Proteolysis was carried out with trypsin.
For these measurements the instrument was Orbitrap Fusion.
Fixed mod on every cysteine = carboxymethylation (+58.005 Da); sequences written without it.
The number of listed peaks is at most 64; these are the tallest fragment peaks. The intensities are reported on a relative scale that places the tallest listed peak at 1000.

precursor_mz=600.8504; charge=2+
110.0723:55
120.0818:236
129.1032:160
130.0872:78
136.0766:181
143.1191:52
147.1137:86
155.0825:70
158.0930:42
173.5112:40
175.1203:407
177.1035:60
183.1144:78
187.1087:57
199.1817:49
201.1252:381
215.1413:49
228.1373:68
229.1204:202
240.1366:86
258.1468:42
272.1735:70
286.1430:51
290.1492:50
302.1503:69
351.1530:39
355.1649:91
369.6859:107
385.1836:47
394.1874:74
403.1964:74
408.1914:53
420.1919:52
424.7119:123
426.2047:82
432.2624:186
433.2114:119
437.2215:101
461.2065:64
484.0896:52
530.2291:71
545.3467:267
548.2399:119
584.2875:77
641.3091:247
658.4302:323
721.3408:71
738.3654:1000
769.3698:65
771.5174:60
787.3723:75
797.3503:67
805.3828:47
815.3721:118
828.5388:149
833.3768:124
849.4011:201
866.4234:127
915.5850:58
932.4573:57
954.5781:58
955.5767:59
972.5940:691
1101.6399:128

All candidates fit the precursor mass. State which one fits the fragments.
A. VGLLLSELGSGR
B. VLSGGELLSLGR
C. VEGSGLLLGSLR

Answer: C (VEGSGLLLGSLR). b and y ions matched: 2 for A, 5 for B and 10 for C.

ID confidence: secure
Fragment assignments:
158.0930  y1-NH3+
175.1203  y1+
201.1252  a2+
229.1204  b2+
258.1468  a3+
286.1430  b3+
355.1649  b4-H2O+
432.2624  y4+
545.3467  y5+
658.4302  y6+
771.5174  y7+
828.5388  y8+
954.5781  y10-H2O+
955.5767  y10-H2O+ M+1
972.5940  y10+
1101.6399  y11+